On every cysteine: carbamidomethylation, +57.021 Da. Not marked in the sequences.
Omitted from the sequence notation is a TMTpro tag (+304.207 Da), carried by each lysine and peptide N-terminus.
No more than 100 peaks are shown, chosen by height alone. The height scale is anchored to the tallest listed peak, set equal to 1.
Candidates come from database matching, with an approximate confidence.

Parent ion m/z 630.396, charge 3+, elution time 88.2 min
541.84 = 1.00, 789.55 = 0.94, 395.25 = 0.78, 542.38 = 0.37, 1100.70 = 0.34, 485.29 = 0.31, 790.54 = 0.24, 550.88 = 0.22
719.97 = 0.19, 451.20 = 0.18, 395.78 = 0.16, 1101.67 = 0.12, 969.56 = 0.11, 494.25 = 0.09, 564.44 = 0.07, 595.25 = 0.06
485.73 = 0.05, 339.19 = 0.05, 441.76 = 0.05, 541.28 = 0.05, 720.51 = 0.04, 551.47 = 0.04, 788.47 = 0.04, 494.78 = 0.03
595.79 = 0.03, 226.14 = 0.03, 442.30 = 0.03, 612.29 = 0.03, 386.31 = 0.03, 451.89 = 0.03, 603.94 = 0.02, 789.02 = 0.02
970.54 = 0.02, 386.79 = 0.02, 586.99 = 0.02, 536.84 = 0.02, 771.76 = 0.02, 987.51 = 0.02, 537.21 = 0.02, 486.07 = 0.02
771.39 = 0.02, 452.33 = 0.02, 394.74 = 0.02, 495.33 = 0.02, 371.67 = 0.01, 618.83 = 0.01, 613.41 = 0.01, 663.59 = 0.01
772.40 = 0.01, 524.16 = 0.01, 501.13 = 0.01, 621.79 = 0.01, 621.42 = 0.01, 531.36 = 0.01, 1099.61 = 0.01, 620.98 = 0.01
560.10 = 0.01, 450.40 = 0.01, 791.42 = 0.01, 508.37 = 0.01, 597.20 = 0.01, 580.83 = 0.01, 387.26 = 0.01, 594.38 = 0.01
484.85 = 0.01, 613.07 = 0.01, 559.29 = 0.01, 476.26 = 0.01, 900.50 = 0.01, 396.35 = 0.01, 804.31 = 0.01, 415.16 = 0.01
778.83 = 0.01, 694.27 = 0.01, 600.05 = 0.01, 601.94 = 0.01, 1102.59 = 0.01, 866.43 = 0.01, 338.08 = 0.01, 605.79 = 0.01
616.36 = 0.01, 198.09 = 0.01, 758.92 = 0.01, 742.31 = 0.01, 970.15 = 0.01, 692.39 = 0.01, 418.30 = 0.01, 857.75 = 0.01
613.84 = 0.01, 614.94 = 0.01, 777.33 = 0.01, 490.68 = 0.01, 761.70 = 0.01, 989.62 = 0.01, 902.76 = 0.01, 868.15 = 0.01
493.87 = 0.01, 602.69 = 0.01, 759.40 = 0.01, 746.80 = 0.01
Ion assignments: y1++ at 226.14 | y4++ at 395.25 | b6-H2O++ at 441.76 | y1+ or b6++ at 451.20 | y5++ at 451.89 | b7-H2O++ at 485.29 | b7++ at 494.25 | b8-H2O++ at 541.84 | b8++ at 550.88 | y2+ at 564.44 | b11++ at 719.97 | y4+ at 789.55 | y4+ isotope at 790.54 | b7-H2O+ at 969.56 | b8+ at 1100.70 | b8+ isotope at 1101.67
Call: LPNISASIPQLK
Assignment confidence: 90%
Mods: only the fixed ones
Formula: C74[13C]14H151N17[15N]4O23
Calculated monoisotopic mass: 1888.1643 Da
Intensity explained: 72%
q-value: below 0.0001
Measured neutral mass: 1888.166 Da
Order not fixed by the main ion series: L1-S7, P9-Q10

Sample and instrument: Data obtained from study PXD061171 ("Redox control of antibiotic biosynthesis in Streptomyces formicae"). Source organism: Streptomyces formicae. For digestion, trypsin was used. Tandem mass spectra were obtained on Orbitrap Eclipse by means of CID fragmentation. Fragment masses are of low resolution, good to about 0.5 m/z.